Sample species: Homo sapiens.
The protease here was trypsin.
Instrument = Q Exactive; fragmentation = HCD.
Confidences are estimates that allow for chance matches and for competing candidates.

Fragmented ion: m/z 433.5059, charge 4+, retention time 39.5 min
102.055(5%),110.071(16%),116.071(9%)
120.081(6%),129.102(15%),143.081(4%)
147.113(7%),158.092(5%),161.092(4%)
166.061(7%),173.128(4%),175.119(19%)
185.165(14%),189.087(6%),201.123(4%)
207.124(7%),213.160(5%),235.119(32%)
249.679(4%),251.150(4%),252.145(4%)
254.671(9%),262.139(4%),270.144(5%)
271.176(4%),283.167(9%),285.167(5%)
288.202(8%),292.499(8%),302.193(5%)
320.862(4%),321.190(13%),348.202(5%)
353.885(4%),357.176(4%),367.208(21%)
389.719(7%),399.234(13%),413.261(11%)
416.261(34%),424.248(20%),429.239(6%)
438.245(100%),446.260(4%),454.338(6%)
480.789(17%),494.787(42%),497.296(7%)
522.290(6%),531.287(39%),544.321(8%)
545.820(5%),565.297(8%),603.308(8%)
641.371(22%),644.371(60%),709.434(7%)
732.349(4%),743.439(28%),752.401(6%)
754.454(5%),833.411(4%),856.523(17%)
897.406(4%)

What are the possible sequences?
RAGKLDPHLVLDQLR
Conf.: 0.99

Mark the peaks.
110.071 -> imm(H), 158.092 -> y1-NH3, 175.119 -> y1, 185.165 -> internal LV-CO, 207.124 -> internal PH-CO, 213.160 -> internal LV, 235.119 -> internal PH, 251.150 -> internal HL, 254.671 -> b5-H2O^2, 271.176 -> y2-NH3, 285.167 -> b3, 288.202 -> y2, 292.499 -> b8^3, 321.190 -> b6^2, 348.202 -> internal PHL, 357.176 -> internal LDQ, 399.234 -> y3-NH3, 413.261 -> b4, 416.261 -> y3, 429.239 -> b8-H2O^2, 438.245 -> b8^2, 494.787 -> b9^2, 497.296 -> y8^2, 531.287 -> y4, 544.321 -> b10^2, 545.820 -> y9^2, 641.371 -> b6, 644.371 -> y5, 743.439 -> y6, 856.523 -> y7

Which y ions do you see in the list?
y1, y2, y3, y4, y5, y6, y7, y8 and y9.